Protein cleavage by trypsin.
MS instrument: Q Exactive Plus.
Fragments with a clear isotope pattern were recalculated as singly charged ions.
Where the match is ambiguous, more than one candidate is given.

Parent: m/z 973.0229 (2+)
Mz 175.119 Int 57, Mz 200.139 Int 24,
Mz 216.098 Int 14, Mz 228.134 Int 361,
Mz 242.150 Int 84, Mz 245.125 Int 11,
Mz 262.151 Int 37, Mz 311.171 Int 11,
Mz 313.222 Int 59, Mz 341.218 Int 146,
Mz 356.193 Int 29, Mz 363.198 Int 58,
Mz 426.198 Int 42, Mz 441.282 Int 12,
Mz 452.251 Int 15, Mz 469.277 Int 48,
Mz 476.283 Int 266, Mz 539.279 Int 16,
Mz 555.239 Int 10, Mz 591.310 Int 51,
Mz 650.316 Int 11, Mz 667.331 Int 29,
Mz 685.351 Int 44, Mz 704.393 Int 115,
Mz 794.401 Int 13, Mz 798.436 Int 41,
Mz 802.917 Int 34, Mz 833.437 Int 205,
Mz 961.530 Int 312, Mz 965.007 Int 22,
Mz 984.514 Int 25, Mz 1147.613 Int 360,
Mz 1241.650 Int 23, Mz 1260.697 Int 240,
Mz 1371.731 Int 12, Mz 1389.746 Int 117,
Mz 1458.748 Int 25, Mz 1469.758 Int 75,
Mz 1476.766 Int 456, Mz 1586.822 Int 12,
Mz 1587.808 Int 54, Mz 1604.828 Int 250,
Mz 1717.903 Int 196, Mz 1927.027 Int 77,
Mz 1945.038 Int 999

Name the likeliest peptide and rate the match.
GGILQSELWKELDLTSR
Reliability: confident

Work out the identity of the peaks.
175.119,y1
262.151,y2
363.198,y3
476.283,y4
591.310,y5
704.393,y6
833.437,y7
961.530,y8
1147.613,y9
1260.697,y10
1389.746,y11
1476.766,y12
1604.828,y13
802.917,y13(2+)
1717.903,y14
228.134,b3
341.218,b4
469.277,b5
685.351,b7
798.436,b8
984.514,b9
1241.650,b11
1469.758,b13
245.125,y2-NH3
1371.731,y11-H2O
1458.748,y12-H2O
1586.822,y13-H2O
1587.808,y13-NH3
794.401,y13-NH3(2+)
452.251,b5-NH3
539.279,b6-NH3
200.139,a3
313.222,a4
441.282,a5
1945.038,precursor
216.098,internal QS
242.150,internal LQ

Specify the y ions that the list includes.
y1, y2, y3, y4, y5, y6, y7, y8, y9, y10, y11, y12, y13 and y14.

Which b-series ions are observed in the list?
b3, b4, b5, b7, b8, b9, b11 and b13.

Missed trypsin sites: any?
Yes; the enzyme missed 1, after K10.